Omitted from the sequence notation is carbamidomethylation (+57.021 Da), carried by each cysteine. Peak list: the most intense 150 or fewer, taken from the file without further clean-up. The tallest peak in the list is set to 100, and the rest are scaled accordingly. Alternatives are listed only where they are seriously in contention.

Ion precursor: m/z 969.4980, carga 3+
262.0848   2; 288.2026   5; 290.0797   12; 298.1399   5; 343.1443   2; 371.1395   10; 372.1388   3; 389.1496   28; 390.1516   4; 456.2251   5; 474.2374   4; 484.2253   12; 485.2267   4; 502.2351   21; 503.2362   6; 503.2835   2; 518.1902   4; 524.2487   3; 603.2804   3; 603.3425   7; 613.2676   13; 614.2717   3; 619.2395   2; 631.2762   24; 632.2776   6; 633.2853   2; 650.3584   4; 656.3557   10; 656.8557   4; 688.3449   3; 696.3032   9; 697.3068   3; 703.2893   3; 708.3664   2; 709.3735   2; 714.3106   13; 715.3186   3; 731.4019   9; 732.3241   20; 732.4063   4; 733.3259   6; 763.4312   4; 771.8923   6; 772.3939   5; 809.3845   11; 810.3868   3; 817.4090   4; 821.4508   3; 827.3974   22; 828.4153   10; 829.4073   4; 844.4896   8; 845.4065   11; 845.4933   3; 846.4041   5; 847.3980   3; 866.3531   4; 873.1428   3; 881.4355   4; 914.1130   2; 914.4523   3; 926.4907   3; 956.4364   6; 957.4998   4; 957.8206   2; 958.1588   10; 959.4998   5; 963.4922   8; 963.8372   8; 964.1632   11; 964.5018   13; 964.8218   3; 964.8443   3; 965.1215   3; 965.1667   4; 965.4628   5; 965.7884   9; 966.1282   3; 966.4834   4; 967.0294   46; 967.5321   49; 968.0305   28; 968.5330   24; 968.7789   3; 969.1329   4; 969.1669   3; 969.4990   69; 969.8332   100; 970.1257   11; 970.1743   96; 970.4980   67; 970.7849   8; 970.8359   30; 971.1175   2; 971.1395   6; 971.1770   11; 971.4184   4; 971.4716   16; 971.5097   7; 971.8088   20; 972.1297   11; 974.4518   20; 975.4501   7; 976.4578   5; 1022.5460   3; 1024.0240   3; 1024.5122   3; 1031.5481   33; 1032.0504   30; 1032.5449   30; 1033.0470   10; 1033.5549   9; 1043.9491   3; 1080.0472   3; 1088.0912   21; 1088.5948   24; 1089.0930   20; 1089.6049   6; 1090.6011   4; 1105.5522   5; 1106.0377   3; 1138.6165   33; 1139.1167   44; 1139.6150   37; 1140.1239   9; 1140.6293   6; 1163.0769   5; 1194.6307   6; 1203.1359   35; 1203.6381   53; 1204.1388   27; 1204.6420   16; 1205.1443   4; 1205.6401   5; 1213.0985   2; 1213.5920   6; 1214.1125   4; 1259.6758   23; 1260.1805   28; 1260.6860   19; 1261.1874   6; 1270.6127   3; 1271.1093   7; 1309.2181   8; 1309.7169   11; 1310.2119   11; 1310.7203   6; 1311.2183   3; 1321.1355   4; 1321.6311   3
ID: ECVIETIEPSQLVHDAQLIQSIDLR (90%)
Mods: only the fixed ones
Calculated mass: 2905.4855 Da
Precursor mass error: -4.6 ppm
Intensity explained: 72%
Bonds covered: 12 of 24
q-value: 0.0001
Order not fixed by the main ion series: P9-L18, S21-D23, L24-R25
Explained peaks: 262.0848 (a2+) | 288.2026 (y2+) | 290.0797 (b2+) | 371.1395 (b3-H2O+) | 389.1496 (b3+) | 390.1516 (b3+ M+1) | 474.2374 (a4+) | 484.2253 (b4-H2O+) | 485.2267 (b4-H2O+ M+1) | 502.2351 (b4+) | 503.2362 (b4+ M+1) | 603.2804 (a5+) | 603.3425 (y5+) | 613.2676 (b5-H2O+) | 614.2717 (b5-H2O+ M+1) | 631.2762 (b5+) | 632.2776 (b5+ M+1) | 633.2853 (b5+ M+2) | 714.3106 (b6-H2O+) | 715.3186 (b6-H2O+ M+1) | 731.4019 (y6+) | 732.3241 (b6+) | 732.4063 (y6+ M+1) | 733.3259 (b6+ M+1) | 817.4090 (a7+) | 827.3974 (b7-H2O+) | 844.4896 (y7+) | 845.4065 (b7+) | 845.4933 (y7+ M+1) | 846.4041 (b7+ M+1) | 873.1428 (y23+++) | 926.4907 (y24+++) | 956.4364 (b8-H2O+) | 963.4922 (parent-H2O+++) | 967.0294 (y17++) | 967.5321 (y17++ M+1) | 968.0305 (y17++ M+2) | 968.5330 (y17++ M+3) | 969.4990 (parent+++) | 969.8332 (parent+++ M+1) | 970.1743 (parent+++ M+2) | 974.4518 (b8+) | 975.4501 (b8+ M+1) | 976.4578 (b8+ M+2) | 1022.5460 (y18-H2O++) | 1031.5481 (y18++) | 1032.0504 (y18++ M+1) | 1032.5449 (y18++ M+2) | 1033.0470 (y18++ M+3) | 1080.0472 (b19-NH3++) | 1088.0912 (y19++) | 1088.5948 (y19++ M+1) | 1089.0930 (y19++ M+2) | 1138.6165 (y20++) | 1139.1167 (y20++ M+1) | 1139.6150 (y20++ M+2) | 1140.1239 (y20++ M+3) | 1194.6307 (y21-NH3++) | 1203.1359 (y21++) | 1203.6381 (y21++ M+1) | 1204.1388 (y21++ M+2) | 1204.6420 (y21++ M+3) | 1259.6758 (y22++) | 1260.1805 (y22++ M+1) | 1260.6860 (y22++ M+2) | 1261.1874 (y22++ M+3) | 1309.2181 (y23++) | 1309.7169 (y23++ M+1) | 1310.2119 (y23++ M+2) | 1310.7203 (y23++ M+3)

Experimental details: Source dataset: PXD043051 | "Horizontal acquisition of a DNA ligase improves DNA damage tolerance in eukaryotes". Origin (species): Adineta vaga. The sample: material: whole animal soluble protein extract. Digestion: trypsin. The data come from timsTOF Pro.